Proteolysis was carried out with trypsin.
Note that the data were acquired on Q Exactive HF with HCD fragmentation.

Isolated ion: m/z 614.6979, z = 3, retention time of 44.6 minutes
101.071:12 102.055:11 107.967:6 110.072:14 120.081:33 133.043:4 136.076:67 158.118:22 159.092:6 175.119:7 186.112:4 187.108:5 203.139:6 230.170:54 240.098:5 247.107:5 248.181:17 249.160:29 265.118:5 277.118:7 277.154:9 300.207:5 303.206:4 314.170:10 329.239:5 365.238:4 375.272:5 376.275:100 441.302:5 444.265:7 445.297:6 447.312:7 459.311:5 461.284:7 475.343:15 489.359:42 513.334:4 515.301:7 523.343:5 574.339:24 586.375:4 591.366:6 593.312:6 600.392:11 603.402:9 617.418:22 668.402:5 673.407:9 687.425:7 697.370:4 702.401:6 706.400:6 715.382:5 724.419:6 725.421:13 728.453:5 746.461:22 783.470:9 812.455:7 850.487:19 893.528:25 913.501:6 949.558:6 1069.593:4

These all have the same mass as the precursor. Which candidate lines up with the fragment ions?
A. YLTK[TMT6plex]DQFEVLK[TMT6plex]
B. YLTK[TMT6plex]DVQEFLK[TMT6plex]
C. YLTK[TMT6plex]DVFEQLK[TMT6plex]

It's C: YLTK[TMT6plex]DVFEQLK[TMT6plex]. How many b and y ions match? 5 for A, 7 for B and 9 for C.

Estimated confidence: 99%
Interpreted peaks: {"376.275": "y1", "489.359": "y2", "617.418": "y3", "746.461": "y4", "893.528": "y5", "783.470": "y9++", "277.154": "b2", "850.487": "b5", "949.558": "b6", "600.392": "y3-NH3", "728.453": "y4-H2O", "249.160": "a2", "277.118": "int. FE", "441.302": "int. TK[TMT6plex]-H2O", "459.311": "int. TK[TMT6plex]", "574.339": "int. TK[TMT6plex]D", "673.407": "int. TK[TMT6plex]DV", "687.425": "int. LTK[TMT6plex]D", "101.071": "Q immonium", "102.055": "E immonium", "120.081": "F immonium", "136.076": "Y immonium", "230.170": "intact tag"}